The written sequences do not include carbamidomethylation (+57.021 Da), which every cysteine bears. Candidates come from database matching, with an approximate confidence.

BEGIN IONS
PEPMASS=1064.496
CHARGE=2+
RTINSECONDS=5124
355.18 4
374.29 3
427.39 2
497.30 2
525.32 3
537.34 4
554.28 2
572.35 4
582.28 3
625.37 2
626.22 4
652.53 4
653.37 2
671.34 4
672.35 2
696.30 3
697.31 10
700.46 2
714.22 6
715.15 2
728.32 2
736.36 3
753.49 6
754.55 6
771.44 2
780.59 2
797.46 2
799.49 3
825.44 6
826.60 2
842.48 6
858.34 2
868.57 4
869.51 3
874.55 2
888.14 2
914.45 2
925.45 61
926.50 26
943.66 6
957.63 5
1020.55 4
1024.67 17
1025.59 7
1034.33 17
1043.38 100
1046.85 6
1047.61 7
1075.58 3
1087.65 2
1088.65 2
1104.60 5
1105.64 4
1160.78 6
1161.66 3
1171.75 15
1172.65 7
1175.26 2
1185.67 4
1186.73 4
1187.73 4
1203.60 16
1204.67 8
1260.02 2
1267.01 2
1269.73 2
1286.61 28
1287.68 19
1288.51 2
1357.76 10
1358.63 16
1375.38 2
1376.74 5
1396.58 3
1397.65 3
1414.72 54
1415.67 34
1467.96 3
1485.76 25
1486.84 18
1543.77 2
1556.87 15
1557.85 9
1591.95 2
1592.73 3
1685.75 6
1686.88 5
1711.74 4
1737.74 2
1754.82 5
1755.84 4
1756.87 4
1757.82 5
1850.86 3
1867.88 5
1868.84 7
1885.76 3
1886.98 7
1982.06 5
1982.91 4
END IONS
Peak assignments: 374.29: y3 +INK | 537.34: y4 +Y | 652.53: y5 +D | 868.57: y7 +DT | 925.45: y8 +G | 1024.67: y9 +V | 1171.75: y10 +F | 1286.61: y11 +D | 1357.76: y12 +A | 1414.72: y13 +G | 1485.76: y14 +A | 1556.87: y15 +A | 1685.75: y16 +E | 943.66: y18^2 +EA | 572.35: b5 | 771.44: b8 +AAG | 842.48: b9 +A | 957.63: b10 +D | 1104.60: b11 +F | 1203.60: b12 +V | 1754.82: b17 | 1982.06: b19 +IN | 736.36: y6-NH3 | 1868.84: y18-NH3 | 355.18: b3-NH3 | 554.28: b5-H2O | 625.37: b6-H2O | 696.30: b7-H2O | 697.31: b7-NH3 | 825.44: b9-NH3 | 1185.67: b12-H2O | 1358.63: b14-NH3 | 1737.74: b17-NH3 | 1850.86: b18-NH3 | 653.37: y5 isotope | 826.60: b9-NH3 isotope | 926.50: y8 isotope | 1025.59: y9 isotope | 1105.64: b11 isotope | 1172.65: y10 isotope | 1204.67: b12 isotope | 1287.68: y11 isotope | 1415.67: y13 isotope | 1486.84: y14 isotope | 1557.85: y15 isotope | 1686.88: y16 isotope | 1755.84: b17 isotope | 1982.91: b19 isotope
Putative peptide: AK[+43.0058]EAEAAGADFVGDTDYINK, 80% / [+43.0058]-AKEAEAAGADFVGDTDYINK, 10%
From protein: Large ribosomal subunit protein uL1 (rplA, Q06797)
Protein positions: 84-103
Neutral mass: 2126.977 Da

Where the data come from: Species: Bacillus subtilis subsp. subtilis str. 168. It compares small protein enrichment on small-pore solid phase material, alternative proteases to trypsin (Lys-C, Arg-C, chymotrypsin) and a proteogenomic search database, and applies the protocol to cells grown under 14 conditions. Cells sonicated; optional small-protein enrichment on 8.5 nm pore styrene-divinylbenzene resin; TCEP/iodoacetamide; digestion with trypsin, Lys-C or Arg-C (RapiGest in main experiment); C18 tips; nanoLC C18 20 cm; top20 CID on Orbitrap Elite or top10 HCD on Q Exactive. Sample details: strain: 168 trp+; material: cells; extract: Lys-C digest; method: LTQ Orbitrap Elite, CID. Proteins were subjected to digestion with trypsin. Fragmented using CID. The fragment scans are low resolution (about ±0.5 m/z).